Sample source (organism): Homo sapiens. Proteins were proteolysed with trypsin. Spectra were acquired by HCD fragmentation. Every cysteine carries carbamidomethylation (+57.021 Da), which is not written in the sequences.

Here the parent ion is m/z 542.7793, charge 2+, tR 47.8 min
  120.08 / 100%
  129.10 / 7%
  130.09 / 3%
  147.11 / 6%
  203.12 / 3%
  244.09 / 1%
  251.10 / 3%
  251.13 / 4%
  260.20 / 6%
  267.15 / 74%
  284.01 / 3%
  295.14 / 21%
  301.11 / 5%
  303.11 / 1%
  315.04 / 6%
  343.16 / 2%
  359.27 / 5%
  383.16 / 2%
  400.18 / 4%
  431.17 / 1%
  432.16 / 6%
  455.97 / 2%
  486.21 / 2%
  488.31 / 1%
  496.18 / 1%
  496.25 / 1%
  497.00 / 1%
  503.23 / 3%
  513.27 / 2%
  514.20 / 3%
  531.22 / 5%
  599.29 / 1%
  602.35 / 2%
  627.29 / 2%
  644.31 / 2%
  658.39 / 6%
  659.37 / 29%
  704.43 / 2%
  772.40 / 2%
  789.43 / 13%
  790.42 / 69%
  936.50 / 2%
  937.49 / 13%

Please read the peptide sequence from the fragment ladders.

The precursor is at m/z 542.7793, its charge is 2+, and its neutral mass is 1083.544 Da.

y ladder from the C-terminus, baseline water + proton = 19.018:
y1 147.11: +128.09 = K
y2 260.20: +113.09 = L/I
y3 359.27: +99.07 = V
y4 488.31: +129.04 = a gap consistent with E
y5 602.35: +114.04 = N
y6 659.37: +57.02 = G
y7 790.42: +131.05 = M
y8 937.49: +147.07 = F
Last y ion to MH+: 147.06 = F

From these steps alone: FFMGN[129.04]VLK. L is written for L/I.

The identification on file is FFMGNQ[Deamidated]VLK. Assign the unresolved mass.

129.04 Da is Q[Deamidated], whose residues add up to 129.043.
The peptide's calculated mass is 1083.542 Da.

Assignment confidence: fairly confident, 95%
Next best: FFMGN[Deamidated]QVLK (doubtful, 5%)
Annotated peaks (first sequence): 147.11 (y1 +K) | 260.20 (y2 +L) | 359.27 (y3 +V) | 488.31 (y4 +Q[Deamidated]) | 602.35 (y5 +N) | 659.37 (y6 +G) | 790.42 (y7 +M) | 937.49 (y8 +F) | 295.14 (b2 +FF) | 129.10 (y1-18) | 130.09 (y1-17) | 267.15 (a2) | 244.09 (internal NQ[Deamidated]) | 301.11 (internal GNQ[Deamidated]) | 303.11 (internal MGN) | 343.16 (internal NQ[Deamidated]V) | 400.18 (internal GNQ[Deamidated]V) | 432.16 (internal MGNQ[Deamidated]) | 120.08 (immonium F)